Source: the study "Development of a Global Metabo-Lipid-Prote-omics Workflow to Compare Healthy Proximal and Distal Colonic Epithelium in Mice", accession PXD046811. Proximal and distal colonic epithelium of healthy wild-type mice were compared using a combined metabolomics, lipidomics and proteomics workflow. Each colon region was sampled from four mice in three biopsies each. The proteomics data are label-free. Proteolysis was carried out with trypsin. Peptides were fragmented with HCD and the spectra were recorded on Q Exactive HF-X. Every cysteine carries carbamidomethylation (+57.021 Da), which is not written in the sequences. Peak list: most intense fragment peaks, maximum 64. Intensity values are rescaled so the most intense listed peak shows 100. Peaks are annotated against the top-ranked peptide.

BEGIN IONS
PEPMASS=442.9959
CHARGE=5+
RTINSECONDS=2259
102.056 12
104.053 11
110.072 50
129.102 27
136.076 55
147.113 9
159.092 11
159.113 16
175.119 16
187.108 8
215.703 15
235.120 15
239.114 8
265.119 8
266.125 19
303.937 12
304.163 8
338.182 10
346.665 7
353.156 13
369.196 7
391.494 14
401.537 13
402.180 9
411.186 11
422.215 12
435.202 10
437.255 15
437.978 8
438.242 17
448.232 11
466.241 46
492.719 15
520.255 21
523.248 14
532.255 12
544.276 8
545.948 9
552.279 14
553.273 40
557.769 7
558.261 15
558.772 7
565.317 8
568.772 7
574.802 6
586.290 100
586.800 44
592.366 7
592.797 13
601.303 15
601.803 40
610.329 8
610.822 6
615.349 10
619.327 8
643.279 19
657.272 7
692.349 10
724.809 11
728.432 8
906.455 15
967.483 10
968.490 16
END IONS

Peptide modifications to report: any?
None.

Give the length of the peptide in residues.
Residue count: 17.

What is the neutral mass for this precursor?
Neutral mass: 2209.943 Da; formula: (m/z − 1.00728) × 5.

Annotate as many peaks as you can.
136.08: immonium Y; 110.07: immonium H; 643.28: b10 2+; 266.13: b2; 175.12: y1; 391.49: b9 3+; 102.06: immonium E; 724.81: b11 2+; 104.05: immonium M; 435.20: y3; 304.16: y2

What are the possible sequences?
1. HQHMHDRDDLYAEQMER [0.99]
Likely also present: HTNLVPHGTEKDVYR, charge 4, m/z 442.23; its peaks: 239.11: b2; 338.18: y2; 353.16: b3; 437.26: y3; 466.24: b4; 552.28: y4; 967.48: y8